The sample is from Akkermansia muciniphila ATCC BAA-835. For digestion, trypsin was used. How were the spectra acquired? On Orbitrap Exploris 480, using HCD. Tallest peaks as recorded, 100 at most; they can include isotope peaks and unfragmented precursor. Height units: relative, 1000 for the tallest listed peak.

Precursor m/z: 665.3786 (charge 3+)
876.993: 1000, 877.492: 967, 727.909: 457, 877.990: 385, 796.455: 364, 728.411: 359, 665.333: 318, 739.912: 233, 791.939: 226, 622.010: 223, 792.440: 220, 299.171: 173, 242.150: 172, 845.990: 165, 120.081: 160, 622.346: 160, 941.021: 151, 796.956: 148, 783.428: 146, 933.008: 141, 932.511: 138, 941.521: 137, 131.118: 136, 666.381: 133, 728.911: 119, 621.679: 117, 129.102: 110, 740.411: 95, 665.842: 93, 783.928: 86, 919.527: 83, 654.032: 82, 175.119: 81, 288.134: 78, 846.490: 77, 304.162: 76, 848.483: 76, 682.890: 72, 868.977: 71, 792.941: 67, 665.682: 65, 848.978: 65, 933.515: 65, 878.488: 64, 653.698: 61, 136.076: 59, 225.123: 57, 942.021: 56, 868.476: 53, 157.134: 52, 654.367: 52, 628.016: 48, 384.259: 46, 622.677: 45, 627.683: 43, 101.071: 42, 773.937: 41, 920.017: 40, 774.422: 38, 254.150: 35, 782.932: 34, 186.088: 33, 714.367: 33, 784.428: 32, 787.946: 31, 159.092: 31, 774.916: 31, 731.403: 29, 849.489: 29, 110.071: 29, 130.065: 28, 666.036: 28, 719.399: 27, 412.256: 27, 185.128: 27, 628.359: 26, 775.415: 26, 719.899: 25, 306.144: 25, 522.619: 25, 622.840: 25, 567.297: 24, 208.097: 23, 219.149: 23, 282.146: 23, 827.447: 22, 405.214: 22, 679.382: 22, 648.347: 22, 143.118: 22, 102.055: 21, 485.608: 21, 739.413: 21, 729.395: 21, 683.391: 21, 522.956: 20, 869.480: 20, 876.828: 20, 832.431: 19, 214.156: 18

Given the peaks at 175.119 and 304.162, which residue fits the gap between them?
With a residue mass of 129.043, glutamate (E) matches the gap of 129.043.

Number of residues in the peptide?
Residue count: 16.

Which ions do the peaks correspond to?
m/z 175.12: y(1) +R
m/z 304.16: y(2) +E
m/z 679.38: y(10)++
m/z 727.91: y(11)++ +P
m/z 791.94: y(12)++ +Q
m/z 848.48: y(13)++ +I
m/z 876.99: y(14)++ +G
m/z 941.02: y(15)++ +Q
m/z 627.68: y(15)+++
m/z 242.15: b(2) +IQ
m/z 299.17: b(3) +G
m/z 412.26: b(4) +I
m/z 845.99: b(14)++
m/z 719.40: y(11)-NH3++
m/z 782.93: y(12)-H2O++
m/z 783.43: y(12)-NH3++
m/z 868.48: y(14)-NH3++
m/z 932.51: y(15)-NH3++
m/z 225.12: b(2)-NH3
m/z 282.15: b(3)-NH3
m/z 214.16: a(2)
m/z 384.26: a(4)
m/z 186.09: internal QG
m/z 101.07: imm. Q
m/z 102.06: imm. E
m/z 159.09: imm. W
m/z 628.02: y(15)+++ isotope
m/z 719.90: y(11)-NH3++ isotope
m/z 728.41: y(11)++ isotope
m/z 728.91: y(11)++ 2nd isotope
m/z 783.93: y(12)-NH3++ isotope
m/z 784.43: y(12)-NH3++ 2nd isotope
m/z 792.44: y(12)++ isotope
m/z 792.94: y(12)++ 2nd isotope
m/z 846.49: b(14)++ isotope
m/z 848.98: y(13)++ isotope
m/z 868.98: y(14)-NH3++ isotope
m/z 869.48: y(14)-NH3++ 2nd isotope
m/z 877.49: y(14)++ isotope
m/z 877.99: y(14)++ 2nd isotope
m/z 878.49: y(14)++ 3rd isotope
m/z 933.01: y(15)-NH3++ isotope
m/z 933.52: y(15)-NH3++ 2nd isotope
m/z 941.52: y(15)++ isotope
m/z 942.02: y(15)++ 2nd isotope

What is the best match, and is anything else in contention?
IQGIQPLWKEVLREER (confidence 0.99)